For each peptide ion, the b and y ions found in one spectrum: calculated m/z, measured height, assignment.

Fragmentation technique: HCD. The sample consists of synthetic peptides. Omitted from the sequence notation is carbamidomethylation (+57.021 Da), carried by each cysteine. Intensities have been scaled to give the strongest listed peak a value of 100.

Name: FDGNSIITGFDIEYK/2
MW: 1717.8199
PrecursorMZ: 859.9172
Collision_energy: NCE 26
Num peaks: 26
147.1128 5 y1
263.1026 10 b2
310.1761 9 y2
320.1241 4 b3
434.1670 10 b4
439.2187 9 y3
521.1990 9 b5
552.3028 7 y4
634.2831 10 b6
667.3297 9 y5
747.3672 4 b7
814.3981 6 y6
848.4149 2 b8
871.4196 39 y7
905.4363 1 b9
972.4673 80 y8
1052.5048 1 b10
1085.5514 100 y9
1167.5317 2 b11
1198.6354 26 y10
1280.6157 1 b12
1285.6675 17 y11
1399.7103 3 y12
1456.7318 5 y13
1571.7588 1 y14
1572.7217 1 b14

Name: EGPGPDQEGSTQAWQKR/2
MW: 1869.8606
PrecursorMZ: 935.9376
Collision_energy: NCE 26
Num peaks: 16
175.1190 15 y1
303.2139 4 y2
341.1456 3 b4
431.2725 12 y3
553.2253 14 b6
617.3518 9 y4
659.8286 12 y11++
688.3889 7 y5
765.8684 19 y13++
810.3264 7 b8
842.9055 100 y15++
871.4163 46 y16++
1004.5272 3 y8
1061.5487 27 y9
1190.5913 8 y10
1318.6498 17 y11

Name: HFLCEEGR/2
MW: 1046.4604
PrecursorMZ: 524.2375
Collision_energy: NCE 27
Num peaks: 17
175.1190 2 y1
232.1404 14 y2
285.1346 67 b2
325.6318 1 y5++
344.1496 1 b5++
361.1830 6 y3
382.1738 1 y6++
398.2187 7 b3
455.7080 4 y7++
490.2256 4 y4
558.2493 2 b4
650.2562 25 y5
687.2919 4 b5
763.3403 100 y6
816.3345 9 b6
873.3560 1 b7
910.4088 67 y7

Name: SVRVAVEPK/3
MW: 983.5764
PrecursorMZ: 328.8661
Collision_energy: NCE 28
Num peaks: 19
122.5864 1 y2++
147.1128 20 y1
172.1080 6 b3++
187.1077 4 b2
221.6423 2 b4++
236.6419 1 y4++
244.1656 100 y2
257.1608 3 b5++
343.2088 29 b3
373.2082 5 y3
399.7452 24 y7++
442.2773 19 b4
449.2794 18 y8++
472.2766 11 y4
513.3143 46 b5
543.3137 6 y5
612.3828 14 b6
642.3821 2 y6
741.4254 2 b7

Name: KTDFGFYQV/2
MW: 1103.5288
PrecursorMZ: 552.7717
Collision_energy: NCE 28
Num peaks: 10
118.0863 17 y1
246.1448 13 y2
345.1768 4 b3
409.2082 4 y3
430.2029 4 b7++
492.2453 6 b4
549.2667 10 b5
696.3351 100 b6
859.3985 62 b7
987.4570 28 b8

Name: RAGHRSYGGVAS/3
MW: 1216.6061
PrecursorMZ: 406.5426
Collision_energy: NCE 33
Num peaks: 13
106.0499 46 y1
177.0870 16 y2
285.1670 1 b3
289.6671 3 b5++
333.1768 1 y4
333.1831 1 b6++
414.7148 1 b7++
422.2259 2 b4
443.2256 6 b8++
471.7363 100 b9++
521.2705 46 b10++
556.7891 12 b11++
942.4653 2 b9

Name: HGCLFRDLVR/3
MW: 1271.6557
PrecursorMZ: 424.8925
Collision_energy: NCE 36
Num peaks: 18
175.1190 70 y1
178.0628 1 b3++
195.0876 22 b2
274.1874 9 y2
329.7034 2 y5++
355.1183 19 b3
386.1896 1 b6++
387.2714 40 y3
403.2376 4 y6++
443.7031 28 b7++
459.7796 8 y7++
468.2024 11 b4
500.2451 5 b8++
502.2984 26 y4
539.7949 10 y8++
568.3057 100 y9++
615.2708 2 b5
886.3988 2 b7